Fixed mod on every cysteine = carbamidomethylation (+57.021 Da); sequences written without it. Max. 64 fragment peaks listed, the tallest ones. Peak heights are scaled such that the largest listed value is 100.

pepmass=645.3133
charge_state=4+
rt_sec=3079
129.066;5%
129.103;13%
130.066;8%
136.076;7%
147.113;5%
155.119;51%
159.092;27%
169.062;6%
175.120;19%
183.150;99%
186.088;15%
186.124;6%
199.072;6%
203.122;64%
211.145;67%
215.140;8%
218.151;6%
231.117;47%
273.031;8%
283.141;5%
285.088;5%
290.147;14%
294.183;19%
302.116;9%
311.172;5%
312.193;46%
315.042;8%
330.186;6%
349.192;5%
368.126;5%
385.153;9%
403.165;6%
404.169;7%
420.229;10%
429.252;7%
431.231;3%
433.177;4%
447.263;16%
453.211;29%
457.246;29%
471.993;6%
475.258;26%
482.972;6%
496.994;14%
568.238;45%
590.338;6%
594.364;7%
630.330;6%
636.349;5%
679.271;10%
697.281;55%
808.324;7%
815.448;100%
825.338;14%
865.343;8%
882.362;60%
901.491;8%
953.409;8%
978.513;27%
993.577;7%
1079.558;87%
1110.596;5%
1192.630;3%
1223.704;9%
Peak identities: 175.120 y1 +R | 290.147 y2 +D | 453.211 y3 +Y | 568.238 y4 +D | 697.281 y5 +E | 825.338 y6 +Q | 882.362 y7 +G | 953.409 y8 +A | 231.117 b2 +VM | 330.186 b3 +V | 630.330 b6 +DGK | 1110.596 b11 | 679.271 y5-H2O | 404.169 y6-H2O²⁺ | 865.343 y7-NH3 | 203.122 a2 | 311.172 int(PVN) | 385.153 int(WDT-H2O) | 403.165 int(WDT) | 594.364 int(PVNLGL) | 136.076 Imm-Y | 159.092 Imm-W
Hits:
* VMVDGKPVNLGLWDTAGQEDYDR (confidence 99%)
Modified residues: none
Elemental formula: C112H172N30O38S
Calculated mass: 2577.2170 Da
Precursor error: +2.8 ppm
Explained intensity: 37%
Backbone bonds with an ion: 12 of 22

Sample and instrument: Derived from Homo sapiens. Method used for fragmentation: HCD.